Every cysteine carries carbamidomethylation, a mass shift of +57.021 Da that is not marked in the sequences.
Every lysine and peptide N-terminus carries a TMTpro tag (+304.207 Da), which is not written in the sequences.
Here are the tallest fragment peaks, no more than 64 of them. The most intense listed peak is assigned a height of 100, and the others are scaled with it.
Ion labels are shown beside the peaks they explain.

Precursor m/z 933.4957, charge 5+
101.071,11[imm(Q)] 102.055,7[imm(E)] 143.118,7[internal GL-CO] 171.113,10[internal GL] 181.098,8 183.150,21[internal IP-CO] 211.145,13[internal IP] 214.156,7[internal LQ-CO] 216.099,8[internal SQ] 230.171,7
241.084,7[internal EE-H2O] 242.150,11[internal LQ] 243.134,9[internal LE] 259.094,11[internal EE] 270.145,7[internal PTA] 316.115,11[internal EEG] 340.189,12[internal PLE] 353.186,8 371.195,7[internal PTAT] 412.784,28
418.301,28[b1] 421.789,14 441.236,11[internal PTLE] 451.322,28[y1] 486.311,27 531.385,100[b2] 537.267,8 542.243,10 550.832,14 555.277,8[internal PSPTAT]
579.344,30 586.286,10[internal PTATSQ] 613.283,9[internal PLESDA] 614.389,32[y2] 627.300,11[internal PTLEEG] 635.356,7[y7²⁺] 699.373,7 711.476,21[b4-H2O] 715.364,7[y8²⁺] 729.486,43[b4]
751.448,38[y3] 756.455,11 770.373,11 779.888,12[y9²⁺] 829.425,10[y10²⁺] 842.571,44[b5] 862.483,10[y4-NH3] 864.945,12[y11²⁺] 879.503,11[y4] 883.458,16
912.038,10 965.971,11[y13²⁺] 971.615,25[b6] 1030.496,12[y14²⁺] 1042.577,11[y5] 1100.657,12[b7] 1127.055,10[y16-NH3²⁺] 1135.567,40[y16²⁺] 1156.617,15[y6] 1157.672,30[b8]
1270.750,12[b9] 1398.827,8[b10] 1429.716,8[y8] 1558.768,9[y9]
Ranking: {"IIPTLEEGLQLPSPTATSQLPLESDAVECLNYQHYK": "99%"}
Elemental formula: C196[13C]14H334N46[15N]4O66S | Precursor mass error: +0.7 ppm | Explained intensity: 80% | Backbone bonds with an ion: 23 of 35 | Protein's organism: Mus musculus | Neutral mass: 4662.442 Da

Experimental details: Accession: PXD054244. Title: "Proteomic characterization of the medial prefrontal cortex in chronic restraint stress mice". The origin of the sample is Mus musculus. Recorded for this sample: material: medial prefrontal cortex. Proteolysis was carried out with trypsin. MS/MS acquired on Orbitrap Fusion Lumos.